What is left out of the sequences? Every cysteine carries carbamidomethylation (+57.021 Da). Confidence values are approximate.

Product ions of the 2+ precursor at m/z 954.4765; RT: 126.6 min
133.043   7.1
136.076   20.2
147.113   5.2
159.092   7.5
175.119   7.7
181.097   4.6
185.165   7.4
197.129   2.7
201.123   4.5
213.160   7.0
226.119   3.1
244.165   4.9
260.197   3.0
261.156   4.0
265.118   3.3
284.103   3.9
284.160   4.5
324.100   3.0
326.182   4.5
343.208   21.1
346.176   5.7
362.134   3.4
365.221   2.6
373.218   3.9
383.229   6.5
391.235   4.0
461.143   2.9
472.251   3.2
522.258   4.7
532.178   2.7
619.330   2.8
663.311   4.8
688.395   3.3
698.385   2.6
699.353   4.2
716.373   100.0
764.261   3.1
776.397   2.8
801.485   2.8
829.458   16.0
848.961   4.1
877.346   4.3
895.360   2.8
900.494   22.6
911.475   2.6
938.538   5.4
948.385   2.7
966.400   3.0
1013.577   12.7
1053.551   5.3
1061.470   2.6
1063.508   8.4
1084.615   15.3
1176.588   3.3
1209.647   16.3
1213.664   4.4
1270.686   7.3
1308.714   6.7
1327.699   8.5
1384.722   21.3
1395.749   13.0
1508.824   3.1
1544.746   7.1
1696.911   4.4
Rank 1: LSYCGGGEALAIPFEPAR
How sure: 0.90
Next best: nothing close
Calculated mass: 1906.9247 Da; Precursor mass error: +7.2 ppm; Intensity explained: 61%; Organism: Mus musculus; Neutral mass: 1906.938 Da
Marked peaks:
133.043   7.1 "C(cam) immonium"
136.076   20.2 "Y immonium"
147.113   5.2 "none"
159.092   7.5 "none"
175.119   7.7 "y1"
181.097   4.6 "none"
185.165   7.4 "none"
197.129   2.7 "none"
201.123   4.5 "b2"
213.160   7.0 "none"
226.119   3.1 "none"
244.165   4.9 "none"
260.197   3.0 "none"
261.156   4.0 "none"
265.118   3.3 "none"
284.103   3.9 "none"
284.160   4.5 "none"
324.100   3.0 "int YC"
326.182   4.5 "y3-NH3"
343.208   21.1 "y3"
346.176   5.7 "b3-H2O"
362.134   3.4 "none"
365.221   2.6 "none"
373.218   3.9 "none"
383.229   6.5 "none"
391.235   4.0 "none"
461.143   2.9 "none"
472.251   3.2 "y4"
522.258   4.7 "none"
532.178   2.7 "none"
619.330   2.8 "none"
663.311   4.8 "none"
688.395   3.3 "none"
698.385   2.6 "none"
699.353   4.2 "none"
716.373   100.0 "y6"
764.261   3.1 "none"
776.397   2.8 "none"
801.485   2.8 "none"
829.458   16.0 "y7"
848.961   4.1 "none"
877.346   4.3 "b9-H2O"
895.360   2.8 "b9"
900.494   22.6 "y8"
911.475   2.6 "none"
938.538   5.4 "none"
948.385   2.7 "none"
966.400   3.0 "none"
1013.577   12.7 "y9"
1053.551   5.3 "none"
1061.470   2.6 "b11-H2O"
1063.508   8.4 "none"
1084.615   15.3 "y10"
1176.588   3.3 "none"
1209.647   16.3 "none"
1213.664   4.4 "y11"
1270.686   7.3 "y12"
1308.714   6.7 "none"
1327.699   8.5 "y13"
1384.722   21.3 "y14"
1395.749   13.0 "none"
1508.824   3.1 "none"
1544.746   7.1 "y15"
1696.911   4.4 "none"

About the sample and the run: The analysed material came from Mus musculus. Conditions of this sample: genotype: wild type. Protease: trypsin. Peptides were fragmented with HCD and the spectra were recorded on Q Exactive Plus.